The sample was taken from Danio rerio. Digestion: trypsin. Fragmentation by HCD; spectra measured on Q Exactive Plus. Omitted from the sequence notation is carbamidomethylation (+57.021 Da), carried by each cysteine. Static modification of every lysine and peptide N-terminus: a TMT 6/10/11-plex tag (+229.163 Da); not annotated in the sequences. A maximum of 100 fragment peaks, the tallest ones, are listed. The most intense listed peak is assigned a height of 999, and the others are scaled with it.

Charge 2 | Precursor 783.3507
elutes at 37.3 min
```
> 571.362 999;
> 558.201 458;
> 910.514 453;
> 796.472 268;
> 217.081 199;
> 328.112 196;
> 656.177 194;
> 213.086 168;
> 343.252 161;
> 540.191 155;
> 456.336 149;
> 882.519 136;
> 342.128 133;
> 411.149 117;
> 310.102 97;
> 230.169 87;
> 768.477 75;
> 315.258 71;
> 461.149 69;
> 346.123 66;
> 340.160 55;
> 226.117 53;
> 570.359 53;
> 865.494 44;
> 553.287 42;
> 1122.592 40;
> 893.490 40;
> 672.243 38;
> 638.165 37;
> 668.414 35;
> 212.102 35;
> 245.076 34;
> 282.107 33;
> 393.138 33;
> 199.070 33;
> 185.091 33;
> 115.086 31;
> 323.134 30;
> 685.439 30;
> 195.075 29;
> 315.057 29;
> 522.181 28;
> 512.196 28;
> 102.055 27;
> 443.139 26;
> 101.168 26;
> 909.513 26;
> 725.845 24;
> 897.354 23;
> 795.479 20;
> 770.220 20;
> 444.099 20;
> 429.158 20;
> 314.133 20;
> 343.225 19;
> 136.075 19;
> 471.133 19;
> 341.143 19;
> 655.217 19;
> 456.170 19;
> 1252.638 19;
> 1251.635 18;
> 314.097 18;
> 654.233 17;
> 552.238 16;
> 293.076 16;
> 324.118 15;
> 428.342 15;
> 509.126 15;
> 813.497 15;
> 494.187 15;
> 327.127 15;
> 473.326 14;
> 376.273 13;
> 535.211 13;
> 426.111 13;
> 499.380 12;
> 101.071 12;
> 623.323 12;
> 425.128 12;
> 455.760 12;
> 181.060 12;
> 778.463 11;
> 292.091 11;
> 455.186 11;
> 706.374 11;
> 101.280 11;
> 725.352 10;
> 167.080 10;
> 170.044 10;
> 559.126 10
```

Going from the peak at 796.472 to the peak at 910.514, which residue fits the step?
The spacing comes out at 114.042. That corresponds to asparagine (N), residue mass 114.043.

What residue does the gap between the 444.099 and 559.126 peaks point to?
Delta = 115.027; match: aspartate (D) (residue mass 115.027).

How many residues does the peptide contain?
11 residues in total.

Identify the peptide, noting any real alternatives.
1. ILDPQNPDES[Phospho]E: 99%

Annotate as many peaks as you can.
imm. Q = 101.071 | imm. E = 102.055 | internal DP-CO = 185.091 | internal NP = 212.102 | internal DP = 213.086 | y2-H3PO4 = 217.081 | internal PQ = 226.117 | cleaved tag = 230.169 | internal DE = 245.076 | y2 = 315.057 | a1 = 315.258 | internal PDE-H2O = 324.118 | internal NPD = 327.127 | internal PQN = 340.160 | internal DPQ = 341.143 | internal PDE = 342.128 | b1 = 343.252 | y3-H3PO4 = 346.123 | a2 = 428.342 | y3 = 444.099 | internal DPQN = 455.186 | internal NPDE = 456.170 | b2 = 456.336 | y4-H3PO4 = 461.149 | internal PDES[Phospho] = 509.126 | internal PQNPD = 552.238 | y5-H3PO4 = 558.201 | y4 = 559.126 | b3 = 571.362 | y5-H2O = 638.165 | y5 = 656.177 | b4 = 668.414 | y6-H3PO4 = 672.243 | a5 = 768.477 | y6 = 770.220 | b5-H2O = 778.463 | b5 = 796.472 | a6 = 882.519 | b6-NH3 = 893.490 | y8-H3PO4 = 897.354 | b6 = 910.514 | b8 = 1122.592 | b9 = 1251.635 | b9 M+1 = 1252.638

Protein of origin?
Crk-like protein (crkl, Q6PH06), residues 295 to 305.

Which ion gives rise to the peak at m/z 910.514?
The signal at m/z 910.514 corresponds to b6, namely the first 6 residues (ILDPQN), charge 1+.

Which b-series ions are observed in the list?
b1, b2, b3, b4, b5, b6, b8 and b9.

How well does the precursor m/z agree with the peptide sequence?
Compared with the calculated m/z (783.3503), the error amounts to +0.5 ppm.